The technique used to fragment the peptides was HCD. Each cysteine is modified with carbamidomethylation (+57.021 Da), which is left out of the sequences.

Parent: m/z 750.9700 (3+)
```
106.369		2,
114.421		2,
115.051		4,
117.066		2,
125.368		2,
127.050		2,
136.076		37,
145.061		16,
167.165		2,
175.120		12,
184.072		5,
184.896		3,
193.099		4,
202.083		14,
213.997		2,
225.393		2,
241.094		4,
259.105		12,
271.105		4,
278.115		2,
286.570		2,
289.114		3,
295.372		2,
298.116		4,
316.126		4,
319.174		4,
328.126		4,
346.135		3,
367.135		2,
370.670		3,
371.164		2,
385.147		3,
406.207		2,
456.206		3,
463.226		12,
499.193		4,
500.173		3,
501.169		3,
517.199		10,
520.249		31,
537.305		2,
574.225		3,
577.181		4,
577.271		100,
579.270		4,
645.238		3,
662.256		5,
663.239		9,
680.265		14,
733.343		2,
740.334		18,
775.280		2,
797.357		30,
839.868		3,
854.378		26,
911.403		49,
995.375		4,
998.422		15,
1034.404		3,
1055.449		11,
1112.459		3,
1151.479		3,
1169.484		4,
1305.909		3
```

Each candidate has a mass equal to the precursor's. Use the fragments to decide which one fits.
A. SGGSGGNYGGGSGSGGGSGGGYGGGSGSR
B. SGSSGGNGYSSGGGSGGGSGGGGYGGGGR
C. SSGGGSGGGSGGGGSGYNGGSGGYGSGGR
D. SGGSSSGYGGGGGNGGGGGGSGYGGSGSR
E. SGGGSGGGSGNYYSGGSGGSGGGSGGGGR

A fits best. Matched b and y ions stand at 23 for A, 2 for B, 7 for C, 14 for D and 6 for E.

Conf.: very high, 99%
Fragment matches: 577.271 = y7, 911.403 = y11, 136.076 = Y immonium, 520.249 = y6, 797.357 = y9, 854.378 = y10, 740.334 = y8, 145.061 = b2, 998.422 = y12, 202.083 = b3, 680.265 = b8, 175.120 = y1, 463.226 = y5, 259.105 = int. GGSG, 1055.449 = y13, 517.199 = b7, 663.239 = b8-17, 184.072 = b3-18, 662.256 = b8-18, 1169.484 = y15, 115.051 = int. GG, 271.105 = b4-18, 316.126 = int. SGGN, 499.193 = b7-18, 995.375 = b13, 328.126 = b5-18, 319.174 = y3, 1112.459 = y14, 385.147 = b6-18, 1151.479 = y15-18, 370.670 = y8(2+), 456.206 = y11(2+), 289.114 = b4, 500.173 = b7-17, 346.135 = b5, 406.207 = y4, 117.066 = a2, 278.115 = int. NY, 127.050 = b2-18